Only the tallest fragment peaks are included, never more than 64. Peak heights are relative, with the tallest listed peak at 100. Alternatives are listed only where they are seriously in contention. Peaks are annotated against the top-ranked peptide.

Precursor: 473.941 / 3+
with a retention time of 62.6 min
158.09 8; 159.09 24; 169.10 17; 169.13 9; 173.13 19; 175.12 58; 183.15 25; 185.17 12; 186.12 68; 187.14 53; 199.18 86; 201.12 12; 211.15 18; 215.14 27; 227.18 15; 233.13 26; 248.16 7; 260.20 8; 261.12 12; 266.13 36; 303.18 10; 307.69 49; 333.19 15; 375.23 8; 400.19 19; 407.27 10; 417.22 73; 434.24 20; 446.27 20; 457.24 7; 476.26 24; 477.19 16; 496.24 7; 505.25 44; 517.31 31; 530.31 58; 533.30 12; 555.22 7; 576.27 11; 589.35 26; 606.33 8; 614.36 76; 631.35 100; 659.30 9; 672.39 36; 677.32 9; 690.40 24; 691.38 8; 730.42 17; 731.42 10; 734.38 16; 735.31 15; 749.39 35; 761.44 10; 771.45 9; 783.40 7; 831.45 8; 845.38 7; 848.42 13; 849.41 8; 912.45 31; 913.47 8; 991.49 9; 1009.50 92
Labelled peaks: 175.12 (y1); 303.18 (y2); 417.22 (y3); 530.31 (y4); 631.35 (y5); 730.42 (y6); 266.13 (b3); 476.26 (b5); 589.35 (b6); 690.40 (b7); 158.09 (y1-NH3); 400.19 (y3-NH3); 672.39 (b7-H2O); 771.45 (b8-H2O)
Best candidate: AGHPLLTVTINQR [99%]
PTMs: none
Calculated monoisotopic mass: 1418.7994 Da
Explained intensity: 32%
Backbone bonds with an ion: 9 of 12
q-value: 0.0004
Source protein: Aminopeptidase (APN, O76803)
Protein positions: 519-531
Species: Bombyx mori
Measured neutral mass: 1418.801 Da
Another precursor seems to contribute: LIGKPYSEVTWK [z=3] - 227.18 (b2); 333.19 (y2); 434.24 (y3); 749.39 (y6); 912.45 (y7); 1009.50 (y8)

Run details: Sample organism: Bombyx mori. Experimental condition: material: whole animal; time: pupa, day 3 post-pupation; stage: pupa. The proteins underwent trypsin digestion. MS instrument: Orbitrap Exploris 480 | fragmentation: HCD.